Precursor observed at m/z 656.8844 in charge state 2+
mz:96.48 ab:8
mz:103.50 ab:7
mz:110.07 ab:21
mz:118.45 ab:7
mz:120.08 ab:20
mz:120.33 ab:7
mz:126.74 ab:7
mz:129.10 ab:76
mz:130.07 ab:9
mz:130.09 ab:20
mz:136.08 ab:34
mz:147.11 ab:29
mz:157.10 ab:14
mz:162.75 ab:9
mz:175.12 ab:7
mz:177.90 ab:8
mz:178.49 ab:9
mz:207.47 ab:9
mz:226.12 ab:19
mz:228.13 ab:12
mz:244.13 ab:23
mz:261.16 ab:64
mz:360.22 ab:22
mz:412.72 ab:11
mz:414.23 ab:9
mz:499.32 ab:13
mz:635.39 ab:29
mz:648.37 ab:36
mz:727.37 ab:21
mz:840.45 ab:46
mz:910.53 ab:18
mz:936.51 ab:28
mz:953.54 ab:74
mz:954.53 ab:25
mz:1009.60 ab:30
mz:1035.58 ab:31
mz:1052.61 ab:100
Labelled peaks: y1 = 147.11, y2 = 261.16, y3 = 360.22, b1 = 157.10, b2 = 228.13, b7 = 840.45, b8 = 953.54, b9 = 1052.61, y1-NH3 = 130.09, y2-NH3 = 244.13, b8-NH3 = 936.51, b9-NH3 = 1035.58, a1 = 129.10, p-NH3(2+) = 648.37
Top hit: [Carbamyl]-LALDRDIIVNK 90%
Mods: carbamylation on the N-terminus
Formula: C57H101N17O18
Calculated mass: 1311.7510 Da
Precursor error: +2.4 ppm
Intensity explained: 63%
Bonds covered: 6 of 10

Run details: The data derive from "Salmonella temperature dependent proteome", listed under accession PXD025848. The sample material stems from Salmonella enterica subsp. enterica serovar Typhimurium str. 14028S. Recorded for this sample: strain: 14028s (NCTC 12023); genotype: wild type; material: whole cell lysate; treatment: growth temperature 20 °C; medium: LB medium. The protease used was trypsin. The measurements were made on Q Exactive.